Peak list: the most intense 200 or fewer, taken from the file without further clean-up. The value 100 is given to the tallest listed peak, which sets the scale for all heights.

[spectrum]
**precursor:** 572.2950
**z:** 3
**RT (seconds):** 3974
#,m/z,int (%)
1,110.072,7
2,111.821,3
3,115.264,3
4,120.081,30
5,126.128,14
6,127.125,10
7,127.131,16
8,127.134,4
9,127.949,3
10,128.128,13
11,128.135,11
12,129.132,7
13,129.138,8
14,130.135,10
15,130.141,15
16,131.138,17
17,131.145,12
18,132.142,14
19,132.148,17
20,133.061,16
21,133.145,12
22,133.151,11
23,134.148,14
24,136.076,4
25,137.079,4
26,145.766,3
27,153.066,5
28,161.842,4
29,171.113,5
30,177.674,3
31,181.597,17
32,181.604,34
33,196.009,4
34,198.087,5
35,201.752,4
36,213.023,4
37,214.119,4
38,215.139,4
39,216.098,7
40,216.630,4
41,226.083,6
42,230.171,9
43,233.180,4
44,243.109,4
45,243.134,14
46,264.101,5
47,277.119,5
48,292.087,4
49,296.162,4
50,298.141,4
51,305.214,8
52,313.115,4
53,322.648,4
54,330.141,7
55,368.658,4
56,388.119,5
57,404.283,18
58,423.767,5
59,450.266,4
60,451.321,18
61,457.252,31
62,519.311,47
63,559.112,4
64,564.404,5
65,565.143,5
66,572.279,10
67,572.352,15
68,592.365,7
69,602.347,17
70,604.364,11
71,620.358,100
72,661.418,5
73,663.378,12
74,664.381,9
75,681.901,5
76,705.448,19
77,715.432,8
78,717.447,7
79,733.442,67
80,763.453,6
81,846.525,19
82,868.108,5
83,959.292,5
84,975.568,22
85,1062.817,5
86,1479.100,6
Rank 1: (+304.21)-VDTILEFSQNMN (0.99)
Mods: a TMTpro tag on the N-terminus
Calculated mass: 1713.8568 Da
Bond coverage: 7 of 11
Measured neutral mass: 1713.863 Da
Order taken from the database: F7-N10, M11-N12
Fragment assignments:
| m/z | ion |
|---|---|
| 120.08 | F immonium |
| 126.13 | tag reporter |
| 127.13 | tag reporter |
| 127.13 | tag reporter |
| 127.13 | tag reporter |
| 128.13 | tag reporter |
| 128.14 | tag reporter |
| 129.13 | tag reporter |
| 129.14 | tag reporter |
| 130.14 | tag reporter |
| 130.14 | tag reporter |
| 131.14 | tag reporter |
| 131.15 | tag reporter |
| 132.14 | tag reporter |
| 132.15 | tag reporter |
| 133.15 | tag reporter |
| 133.15 | tag reporter |
| 134.15 | tag reporter |
| 198.09 | int. SQ-H2O |
| 215.14 | int. TI |
| 216.10 | int. SQ |
| 243.11 | int. QN |
| 243.13 | int. LE |
| 264.10 | y2 |
| 277.12 | int. EF |
| 305.21 | cleaved tag |
| 330.14 | int. SQN |
| 404.28 | b1 |
| 519.31 | b2 |
| 592.37 | a3 |
| 602.35 | b3-H2O |
| 620.36 | b3 |
| 705.45 | a4 |
| 715.43 | b4-H2O |
| 733.44 | b4 |
| 846.53 | b5 |
| 975.57 | b6 |

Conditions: The sample analysed here came from Mus musculus. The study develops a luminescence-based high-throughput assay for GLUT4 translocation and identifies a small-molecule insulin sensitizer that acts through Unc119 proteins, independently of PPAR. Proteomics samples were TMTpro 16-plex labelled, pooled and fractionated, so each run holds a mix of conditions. The sample: multiplex: pooled TMTpro-16plex channels of mixed experimental conditions. Proteolysis: trypsin. Precursors were fragmented using HCD; instrument: Orbitrap Eclipse.